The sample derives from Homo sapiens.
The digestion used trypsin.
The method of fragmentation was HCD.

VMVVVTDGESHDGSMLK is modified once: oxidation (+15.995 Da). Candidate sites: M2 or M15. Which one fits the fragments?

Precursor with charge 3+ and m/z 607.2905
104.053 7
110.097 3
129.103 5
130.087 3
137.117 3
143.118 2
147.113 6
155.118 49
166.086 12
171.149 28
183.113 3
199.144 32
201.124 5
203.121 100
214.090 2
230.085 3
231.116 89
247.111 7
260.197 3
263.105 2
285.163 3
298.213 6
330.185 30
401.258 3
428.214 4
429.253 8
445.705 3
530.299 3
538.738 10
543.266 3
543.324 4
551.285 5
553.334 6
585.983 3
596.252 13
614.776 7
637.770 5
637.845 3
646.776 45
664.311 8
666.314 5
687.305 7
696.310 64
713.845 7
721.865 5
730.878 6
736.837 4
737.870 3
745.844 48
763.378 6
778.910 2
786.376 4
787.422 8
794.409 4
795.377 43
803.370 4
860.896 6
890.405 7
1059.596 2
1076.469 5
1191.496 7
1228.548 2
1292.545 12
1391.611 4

What is seen for b2 at 231.116, y13^2+ at 696.310 and y14^2+ at 745.844 fits M15 and does not fit M2. Result: site M15, VMVVVTDGESHDGSM[Oxidation]LK.

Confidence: 0.99
Fragment ions: 147.113 is y1, 260.197 is y2, 551.285 is y5, 666.314 is y6, 803.370 is y7, 890.405 is y8, 445.705 is y8^2+, 1076.469 is y10, 538.738 is y10^2+, 1191.496 is y11, 596.252 is y11^2+, 1292.545 is y12, 646.776 is y12^2+, 1391.611 is y13, 696.310 is y13^2+, 745.844 is y14^2+, 795.377 is y15^2+, 860.896 is y16^2+, 231.116 is b2, 330.185 is b3, 429.253 is b4, 129.103 is y1-H2O, 130.087 is y1-NH3, 1228.548 is y12-CH4SO, 614.776 is y12-CH4SO^2+, 637.770 is y12-H2O^2+, 664.311 is y13-CH4SO^2+, 687.305 is y13-H2O^2+, 713.845 is y14-CH4SO^2+, 736.837 is y14-H2O^2+, 763.378 is y15-CH4SO^2+, 786.376 is y15-H2O^2+, 203.121 is a2, 401.258 is a4, 171.149 is internal-VV-CO, 183.113 is internal-VT-H2O, 199.144 is internal-VV, 201.124 is internal-VT, 298.213 is internal-VVV, 104.053 is immonium M